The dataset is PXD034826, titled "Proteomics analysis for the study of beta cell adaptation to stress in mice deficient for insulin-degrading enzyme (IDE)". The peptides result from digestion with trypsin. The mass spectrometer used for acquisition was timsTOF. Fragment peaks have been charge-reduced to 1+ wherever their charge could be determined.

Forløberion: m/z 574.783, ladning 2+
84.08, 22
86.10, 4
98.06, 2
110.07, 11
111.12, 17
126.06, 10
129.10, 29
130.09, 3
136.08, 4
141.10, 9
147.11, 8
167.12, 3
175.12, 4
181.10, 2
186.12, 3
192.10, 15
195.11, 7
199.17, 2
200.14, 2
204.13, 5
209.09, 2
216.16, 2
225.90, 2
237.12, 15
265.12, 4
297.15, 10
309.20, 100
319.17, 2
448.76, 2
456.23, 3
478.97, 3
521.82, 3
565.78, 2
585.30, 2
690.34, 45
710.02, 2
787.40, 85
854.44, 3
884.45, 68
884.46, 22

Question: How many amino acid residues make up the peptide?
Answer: The peptide has 10 residues.

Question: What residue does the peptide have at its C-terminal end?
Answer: Arginine, i.e. R.

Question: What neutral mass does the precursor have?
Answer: Subtract 1.00728 from the m/z and multiply the result by 2: 1147.551 Da.

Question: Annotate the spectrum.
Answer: 175.12 (y1), 456.23 (y4), 297.15 (y5²⁺), 690.34 (y6), 787.40 (y7), 884.45 (y8), 265.12 (b2), 237.12 (a2), 565.78 (prec-H2O²⁺), 167.12 (internal PP-CO), 195.11 (internal PP), 110.07 (imm(H)), 136.08 (imm(Y))

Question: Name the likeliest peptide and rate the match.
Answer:
- YTPPPHHSGR - 0.99

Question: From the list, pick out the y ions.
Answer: y1, y4, y5, y6, y7 and y8.

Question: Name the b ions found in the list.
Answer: b2.

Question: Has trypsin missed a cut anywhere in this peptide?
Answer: Zero.